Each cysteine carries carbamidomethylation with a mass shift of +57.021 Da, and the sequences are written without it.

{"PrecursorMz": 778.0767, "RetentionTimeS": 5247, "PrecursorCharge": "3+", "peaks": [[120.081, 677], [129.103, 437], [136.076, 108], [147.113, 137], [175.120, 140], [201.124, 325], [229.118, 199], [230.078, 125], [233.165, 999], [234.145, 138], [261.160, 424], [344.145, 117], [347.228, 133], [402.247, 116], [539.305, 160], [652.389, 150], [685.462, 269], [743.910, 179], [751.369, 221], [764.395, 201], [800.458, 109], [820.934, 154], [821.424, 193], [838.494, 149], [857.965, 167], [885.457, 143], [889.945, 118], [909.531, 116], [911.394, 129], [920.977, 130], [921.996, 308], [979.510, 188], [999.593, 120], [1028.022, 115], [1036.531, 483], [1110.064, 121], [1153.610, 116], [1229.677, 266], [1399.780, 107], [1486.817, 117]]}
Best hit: IFNN(deam)GADLSGITEENAPLKLSK
P(correct): 98%
Molecular formula: C102H166N26O36
Matched intensity: 71%
Bond coverage: 14 of 21
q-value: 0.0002
Order taken from the database: G5-A6, G10-I11, T12-E13, E14-A16, P17-K19
What each peak is:
233.165: a2
120.081: Imm-F
1036.531: y20²⁺
129.103: y1-H2O
261.160: b2
201.124: int. LS
921.996: y18²⁺
685.462: y6
1229.677: y11
229.118: int. DL
979.510: y19²⁺
743.910: y14²⁺
857.965: y16²⁺
234.145: y2
147.113: y1
347.228: y3
230.078: int. NN(deam)
1110.064: y21²⁺
999.593: y9
1486.817: y14
1028.022: y20-NH3²⁺
800.458: y15²⁺
1399.780: y13

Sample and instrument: The sample derives from Mus musculus. Sample conditions: genotype: wild type; health: healthy. Cleaved with trypsin. Acquired on Q Exactive HF-X with HCD.